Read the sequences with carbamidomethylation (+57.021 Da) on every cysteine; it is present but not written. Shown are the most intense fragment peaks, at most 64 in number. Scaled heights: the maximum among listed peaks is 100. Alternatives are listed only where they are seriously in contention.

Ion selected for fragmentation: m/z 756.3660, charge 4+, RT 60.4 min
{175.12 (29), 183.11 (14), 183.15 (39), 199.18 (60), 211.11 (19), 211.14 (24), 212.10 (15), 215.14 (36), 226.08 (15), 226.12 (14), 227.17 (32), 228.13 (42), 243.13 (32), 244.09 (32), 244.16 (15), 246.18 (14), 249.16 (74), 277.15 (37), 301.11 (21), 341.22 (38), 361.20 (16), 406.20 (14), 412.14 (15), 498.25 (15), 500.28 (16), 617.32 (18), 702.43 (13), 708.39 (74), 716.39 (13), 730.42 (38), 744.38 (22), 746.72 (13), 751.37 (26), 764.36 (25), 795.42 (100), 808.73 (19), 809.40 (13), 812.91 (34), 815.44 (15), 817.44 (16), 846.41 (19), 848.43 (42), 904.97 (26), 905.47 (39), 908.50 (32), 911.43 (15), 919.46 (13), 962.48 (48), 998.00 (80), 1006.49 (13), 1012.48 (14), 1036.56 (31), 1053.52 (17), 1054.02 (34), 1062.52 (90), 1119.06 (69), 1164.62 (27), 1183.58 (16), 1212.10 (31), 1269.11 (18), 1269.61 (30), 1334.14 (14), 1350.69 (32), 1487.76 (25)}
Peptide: INEENGELEADIAHHWQQISPLHWR
P(correct): 70%
Next best: INEENGELEADIAHHWQQLSPLHWR (25%)
Peak assignments (best match): {"y1": 175.12, "y2": 361.20, "y3": 498.25, "y5": 708.39, "y6": 795.42, "y7": 908.50, "y8": 1036.56, "y9": 1164.62, "y10": 1350.69, "y11": 1487.76, "y11++": 744.38, "y12++": 812.91, "y13++": 848.43, "y14++": 904.97, "y15++": 962.48, "y16++": 998.00, "y17++": 1062.52, "y18++": 1119.06, "y19++": 1183.58, "y20++": 1212.10, "y21++": 1269.11, "y21+++": 846.41, "b2": 228.13, "y17-H2O++": 1053.52, "y17-NH3++": 1054.02, "b2-NH3": 211.11, "int PL-CO": 183.15, "int PL": 211.14, "int EL-CO": 215.14, "int NE-H2O": 226.08, "int EL": 243.13, "int NE": 244.09, "int ENG": 301.11, "y14++ M+1": 905.47, "y21++ M+1": 1269.61}

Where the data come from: Protein cleavage by trypsin. Acquisition: HCD on Orbitrap Fusion Lumos.